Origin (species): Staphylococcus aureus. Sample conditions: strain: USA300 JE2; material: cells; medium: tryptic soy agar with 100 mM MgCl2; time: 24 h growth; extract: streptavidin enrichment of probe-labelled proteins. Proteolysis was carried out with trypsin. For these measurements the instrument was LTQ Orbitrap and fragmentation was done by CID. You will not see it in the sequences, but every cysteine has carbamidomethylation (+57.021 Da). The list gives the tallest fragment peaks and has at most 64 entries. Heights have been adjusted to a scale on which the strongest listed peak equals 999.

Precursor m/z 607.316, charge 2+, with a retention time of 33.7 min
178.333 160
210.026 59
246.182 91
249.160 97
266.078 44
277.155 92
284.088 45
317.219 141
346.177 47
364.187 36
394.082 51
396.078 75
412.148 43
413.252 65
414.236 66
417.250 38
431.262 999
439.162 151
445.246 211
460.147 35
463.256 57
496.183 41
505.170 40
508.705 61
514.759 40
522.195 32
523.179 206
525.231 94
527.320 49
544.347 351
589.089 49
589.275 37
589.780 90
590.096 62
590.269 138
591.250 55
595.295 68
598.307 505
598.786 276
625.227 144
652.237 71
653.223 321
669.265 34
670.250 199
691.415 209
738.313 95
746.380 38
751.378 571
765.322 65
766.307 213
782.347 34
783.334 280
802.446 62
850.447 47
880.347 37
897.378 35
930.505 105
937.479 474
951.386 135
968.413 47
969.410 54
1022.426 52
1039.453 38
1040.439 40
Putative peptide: LYSVPWGTYK (very likely, 90%)
Neutral mass: 1212.617 Da | Order not fixed by the main ion series: L1-Y2, P5-K10
Fragment matches:
178.333 160 ?
210.026 59 ?
246.182 91 ?
249.160 97 a2
266.078 44 ?
277.155 92 b2
284.088 45 ?
317.219 141 ?
346.177 47 b3-H2O
364.187 36 b3
394.082 51 ?
396.078 75 ?
412.148 43 ?
413.252 65 ?
414.236 66 ?
417.250 38 ?
431.262 999 ?
439.162 151 ?
445.246 211 b4-H2O
460.147 35 ?
463.256 57 b4
496.183 41 ?
505.170 40 ?
508.705 61 ?
514.759 40 ?
522.195 32 ?
523.179 206 ?
525.231 94 ?
527.320 49 ?
544.347 351 ?
589.089 49 ?
589.275 37 ?
589.780 90 ?
590.096 62 ?
590.269 138 ?
591.250 55 ?
595.295 68 ?
598.307 505 parent-H2O 2+
598.786 276 ?
625.227 144 ?
652.237 71 ?
653.223 321 ?
669.265 34 ?
670.250 199 ?
691.415 209 ?
738.313 95 ?
746.380 38 ?
751.378 571 y6
765.322 65 ?
766.307 213 ?
782.347 34 ?
783.334 280 ?
802.446 62 ?
850.447 47 y7
880.347 37 ?
897.378 35 ?
930.505 105 ?
937.479 474 y8
951.386 135 ?
968.413 47 ?
969.410 54 ?
1022.426 52 ?
1039.453 38 ?
1040.439 40 ?